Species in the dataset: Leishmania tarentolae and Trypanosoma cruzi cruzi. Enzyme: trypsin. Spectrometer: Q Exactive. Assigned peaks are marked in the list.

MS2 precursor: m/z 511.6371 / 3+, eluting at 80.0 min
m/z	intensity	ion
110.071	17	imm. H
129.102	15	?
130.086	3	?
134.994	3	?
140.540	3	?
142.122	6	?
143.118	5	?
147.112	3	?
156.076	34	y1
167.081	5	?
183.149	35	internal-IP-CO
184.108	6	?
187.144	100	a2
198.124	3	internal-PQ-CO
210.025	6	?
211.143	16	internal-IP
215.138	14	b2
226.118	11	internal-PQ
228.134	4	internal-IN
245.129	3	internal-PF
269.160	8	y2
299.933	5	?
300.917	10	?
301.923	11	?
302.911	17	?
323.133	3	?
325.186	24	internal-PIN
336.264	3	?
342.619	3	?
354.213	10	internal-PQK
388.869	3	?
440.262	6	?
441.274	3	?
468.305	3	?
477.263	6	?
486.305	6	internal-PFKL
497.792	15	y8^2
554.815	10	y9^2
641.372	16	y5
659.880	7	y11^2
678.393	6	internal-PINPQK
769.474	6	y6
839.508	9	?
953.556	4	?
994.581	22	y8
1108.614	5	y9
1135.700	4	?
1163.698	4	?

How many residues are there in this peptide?
Residues: 13.

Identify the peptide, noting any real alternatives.
TIPINPQKPFKLH (prob. 99%)

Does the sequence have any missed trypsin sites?
1 skipped, after K11.